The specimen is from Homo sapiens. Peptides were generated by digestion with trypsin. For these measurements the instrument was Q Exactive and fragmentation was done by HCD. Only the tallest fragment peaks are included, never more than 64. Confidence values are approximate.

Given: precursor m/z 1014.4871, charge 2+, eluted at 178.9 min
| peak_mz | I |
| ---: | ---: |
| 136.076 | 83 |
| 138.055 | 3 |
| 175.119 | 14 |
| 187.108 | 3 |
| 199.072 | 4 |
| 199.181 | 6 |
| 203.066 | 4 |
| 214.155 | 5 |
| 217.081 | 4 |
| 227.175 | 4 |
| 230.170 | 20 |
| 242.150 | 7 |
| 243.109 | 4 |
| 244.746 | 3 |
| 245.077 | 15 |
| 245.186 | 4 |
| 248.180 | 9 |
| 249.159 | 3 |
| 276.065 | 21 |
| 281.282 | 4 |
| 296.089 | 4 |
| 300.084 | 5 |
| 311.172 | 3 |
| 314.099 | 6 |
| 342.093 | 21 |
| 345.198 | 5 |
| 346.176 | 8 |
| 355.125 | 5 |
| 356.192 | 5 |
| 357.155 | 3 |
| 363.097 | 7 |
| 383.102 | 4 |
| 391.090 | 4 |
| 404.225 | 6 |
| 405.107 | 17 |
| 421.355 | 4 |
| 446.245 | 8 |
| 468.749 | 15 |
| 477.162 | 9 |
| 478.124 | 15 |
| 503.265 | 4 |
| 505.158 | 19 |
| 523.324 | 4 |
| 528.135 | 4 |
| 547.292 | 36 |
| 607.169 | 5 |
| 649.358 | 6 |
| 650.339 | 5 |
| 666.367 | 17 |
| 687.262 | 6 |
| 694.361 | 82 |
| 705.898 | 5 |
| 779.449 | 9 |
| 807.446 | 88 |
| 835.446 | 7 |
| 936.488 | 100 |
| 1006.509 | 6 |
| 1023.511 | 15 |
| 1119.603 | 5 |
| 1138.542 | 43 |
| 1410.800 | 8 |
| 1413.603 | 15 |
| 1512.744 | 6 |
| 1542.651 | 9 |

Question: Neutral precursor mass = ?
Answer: 2026.960 Da, which is the difference m/z − 1.00728 multiplied by 2.

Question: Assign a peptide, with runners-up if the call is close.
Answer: [TMT6plex]-DTTFLESDC[Carbamidomethyl]DEQLLI, 0.99

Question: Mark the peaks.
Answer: y2 245.186 | b1 345.198 | b2 446.245 | b3 547.292 | b4 694.361 | b5 807.446 | b6 936.488 | b7 1023.511 | b8 1138.542 | b10 1413.603 | b11 1542.651 | y2-H2O 227.175 | a4 666.367 | a5 779.449 | int ES-H2O 199.072 | int SD 203.066 | int QL-CO 214.155 | int ES 217.081 | int QL 242.150 | int DE 245.077 | int DC[Carbamidomethyl] 276.065 | int SDC[Carbamidomethyl] 363.097 | int DC[Carbamidomethyl]D 391.090 | int C[Carbamidomethyl]DE 405.107 | int SDC[Carbamidomethyl]D 478.124 | tag ion 230.170

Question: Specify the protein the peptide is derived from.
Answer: Thioredoxin-like protein 1 (TXNL1, O43396), residues 153 to 167.

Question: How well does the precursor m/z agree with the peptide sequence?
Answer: With a calculated m/z of 1014.4877, the error comes to -0.6 ppm.

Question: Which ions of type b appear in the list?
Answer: b1, b2, b3, b4, b5, b6, b7, b8, b10 and b11.